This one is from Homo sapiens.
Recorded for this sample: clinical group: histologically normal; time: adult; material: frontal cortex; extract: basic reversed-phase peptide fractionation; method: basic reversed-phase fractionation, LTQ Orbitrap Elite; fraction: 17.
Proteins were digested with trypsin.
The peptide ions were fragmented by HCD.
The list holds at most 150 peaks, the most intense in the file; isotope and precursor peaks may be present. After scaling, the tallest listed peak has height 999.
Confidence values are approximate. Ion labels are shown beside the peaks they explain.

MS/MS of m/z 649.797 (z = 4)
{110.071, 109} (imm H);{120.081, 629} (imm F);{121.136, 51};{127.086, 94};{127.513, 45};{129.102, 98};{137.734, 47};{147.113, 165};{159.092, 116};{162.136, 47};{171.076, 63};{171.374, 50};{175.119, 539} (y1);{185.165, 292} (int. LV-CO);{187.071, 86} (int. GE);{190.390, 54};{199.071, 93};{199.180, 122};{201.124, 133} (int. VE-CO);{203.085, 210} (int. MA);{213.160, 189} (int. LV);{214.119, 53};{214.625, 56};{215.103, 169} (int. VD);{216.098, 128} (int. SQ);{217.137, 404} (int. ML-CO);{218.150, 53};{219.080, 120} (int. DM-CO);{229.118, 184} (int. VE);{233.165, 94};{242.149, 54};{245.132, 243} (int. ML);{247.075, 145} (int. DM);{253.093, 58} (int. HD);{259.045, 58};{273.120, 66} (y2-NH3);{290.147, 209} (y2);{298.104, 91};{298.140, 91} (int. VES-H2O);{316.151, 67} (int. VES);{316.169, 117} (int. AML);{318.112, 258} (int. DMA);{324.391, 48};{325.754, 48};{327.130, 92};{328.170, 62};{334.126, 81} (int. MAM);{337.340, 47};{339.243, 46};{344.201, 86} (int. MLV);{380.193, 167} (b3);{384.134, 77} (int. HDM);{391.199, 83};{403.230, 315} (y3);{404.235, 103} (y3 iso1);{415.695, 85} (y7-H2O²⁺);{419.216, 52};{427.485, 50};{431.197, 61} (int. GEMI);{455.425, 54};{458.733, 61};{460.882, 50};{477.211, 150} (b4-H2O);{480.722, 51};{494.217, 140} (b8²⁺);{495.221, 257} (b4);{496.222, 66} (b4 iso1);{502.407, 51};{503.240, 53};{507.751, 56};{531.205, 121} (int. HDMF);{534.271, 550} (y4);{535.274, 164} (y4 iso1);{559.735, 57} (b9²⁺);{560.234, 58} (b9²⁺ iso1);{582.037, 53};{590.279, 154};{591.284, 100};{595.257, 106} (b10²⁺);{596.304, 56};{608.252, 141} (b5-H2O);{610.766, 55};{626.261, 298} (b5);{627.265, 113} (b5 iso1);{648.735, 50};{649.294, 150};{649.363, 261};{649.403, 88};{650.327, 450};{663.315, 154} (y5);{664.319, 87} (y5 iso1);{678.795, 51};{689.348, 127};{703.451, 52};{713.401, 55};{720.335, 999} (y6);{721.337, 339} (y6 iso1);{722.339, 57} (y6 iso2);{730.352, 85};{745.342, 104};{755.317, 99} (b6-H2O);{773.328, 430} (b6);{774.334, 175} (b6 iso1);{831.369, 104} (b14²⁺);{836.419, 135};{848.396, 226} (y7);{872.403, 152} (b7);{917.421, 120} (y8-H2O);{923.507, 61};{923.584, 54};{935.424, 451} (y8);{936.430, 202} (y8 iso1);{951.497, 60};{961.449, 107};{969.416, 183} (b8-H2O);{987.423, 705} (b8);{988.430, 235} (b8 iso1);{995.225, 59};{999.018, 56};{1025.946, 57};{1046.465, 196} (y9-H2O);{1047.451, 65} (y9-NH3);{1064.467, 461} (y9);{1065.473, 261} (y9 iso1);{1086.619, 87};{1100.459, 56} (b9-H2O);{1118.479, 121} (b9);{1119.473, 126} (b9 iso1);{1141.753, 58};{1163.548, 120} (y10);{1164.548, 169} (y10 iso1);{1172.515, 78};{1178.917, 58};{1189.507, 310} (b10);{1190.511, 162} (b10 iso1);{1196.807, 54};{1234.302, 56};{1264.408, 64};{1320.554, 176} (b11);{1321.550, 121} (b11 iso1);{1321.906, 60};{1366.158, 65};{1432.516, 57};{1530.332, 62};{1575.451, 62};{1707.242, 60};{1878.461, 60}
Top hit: ELHDMFVDMAMLVESQGEMIDR
How sure: confident, 99%
Modifications: none | Chemical formula: C109H174N28O37S4 | Theoretical neutral mass: 2595.1478 Da | Protein: Syntaxin-1B (STX1B, P61266) | Organism: Homo sapiens | Measured neutral mass: 2595.159 Da